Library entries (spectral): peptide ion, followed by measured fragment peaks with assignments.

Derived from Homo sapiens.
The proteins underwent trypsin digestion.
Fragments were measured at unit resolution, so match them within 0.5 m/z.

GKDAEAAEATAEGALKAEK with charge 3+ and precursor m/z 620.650
186.1	2;
199.2	1;
201.0	2;
264.8	1;
265.9	3;
272.2	4;
283.1	1;
301.0	1;
302.2	2;
347.3	5 = y3;
348.3	2;
354.5	1;
358.8	2 = y7^2;
372.3	3 = b4;
400.4	3;
407.3	4;
414.7	4;
437.5	2;
440.7	3;
457.5	2 = y4-18;
472.4	3;
475.3	5 = y4;
483.4	3;
501.3	4 = b5;
521.4	2;
524.8	3;
544.8	7;
572.4	6 = b6;
586.0	25;
588.5	7 = y5;
602.3	6;
603.3	13;
608.6	8;
612.0	17;
645.0	8 = y13^2;
659.4	3 = y6;
672.4	3;
680.6	19 = y14^2;
716.3	14 = y7;
717.4	6 = y7 isotope;
718.6	3;
736.1	5;
744.8	20 = y15^2;
745.6	10;
780.6	41 = y16^2;
781.4	7;
794.6	18;
799.3	6;
837.8	70 = y17^2;
838.5	100;
845.6	8 = y8;
857.4	8 = b18^2;
858.3	7;
866.7	7;
916.5	6;
917.5	2;
926.5	2;
927.6	2;
942.4	2;
944.4	2 = b10;
976.3	2;
977.3	2;
1014.6	1;
1015.5	3 = b11;
1016.7	1 = b11 isotope;
1017.3	3;
1039.6	3;
1041.4	2;
1069.3	1;
1088.3	3;
1090.3	1;
1176.3	2;
1201.4	1;
1213.8	1
P(correct): 99%

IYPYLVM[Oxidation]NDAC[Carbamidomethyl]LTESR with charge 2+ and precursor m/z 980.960
492.3	3 = y4;
605.5	3 = y5;
622.4	1;
638.1	1;
650.5	2 = b5;
651.5	1;
714.2	2;
721.4	1;
749.0	2;
749.7	4 = b6;
765.4	4 = y6;
766.4	1 = y6 isotope;
811.1	3;
833.8	2;
834.7	6;
836.4	3 = y7;
837.5	1 = y7 isotope;
843.2	100 = y14^2;
843.9	31;
849.2	1;
896.6	3 = b7;
897.5	1 = b7 isotope;
898.6	1;
920.5	2;
924.7	4 = y15^2;
949.1	4;
950.1	2;
951.5	2;
952.5	3;
963.9	6;
1065.4	7 = y9;
1066.5	4 = y9 isotope;
1067.7	1;
1108.7	1;
1115.3	4;
1125.4	1;
1164.5	1;
1178.4	1;
1179.6	1;
1196.5	2 = b10;
1197.7	1;
1212.5	8 = y10;
1213.5	7 = y10 isotope;
1214.7	2;
1251.8	1;
1252.6	1;
1279.6	2;
1308.8	2;
1311.6	7 = y11;
1312.7	5 = y11 isotope;
1313.6	1;
1356.6	2 = b11;
1424.7	2;
1425.7	4;
1571.7	1;
1587.7	1;
1685.7	1;
1699.7	1
P(correct): 99%

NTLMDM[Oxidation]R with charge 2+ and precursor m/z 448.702
171.0	2;
175.0	3 = y1;
188.1	2 = a2;
199.0	1 = b2-17;
216.1	8 = b2;
274.2	7;
300.0	1;
322.1	3 = y2;
328.0	1;
329.1	3 = b3;
331.8	7;
340.8	6;
346.1	3;
361.2	3;
391.8	3 = y6^2;
418.2	13;
419.3	3;
430.8	29;
437.2	3 = y3;
439.8	100 = precursor-18^2;
440.8	5;
461.2	7;
515.3	1;
518.2	2;
533.3	6;
534.3	2;
568.2	15 = y4;
569.3	4 = y4 isotope;
575.3	2;
587.3	3;
605.2	3;
606.2	1;
668.4	1;
680.4	2;
681.3	19 = y5;
682.4	5 = y5 isotope;
686.3	3;
704.4	1
P(correct): 98%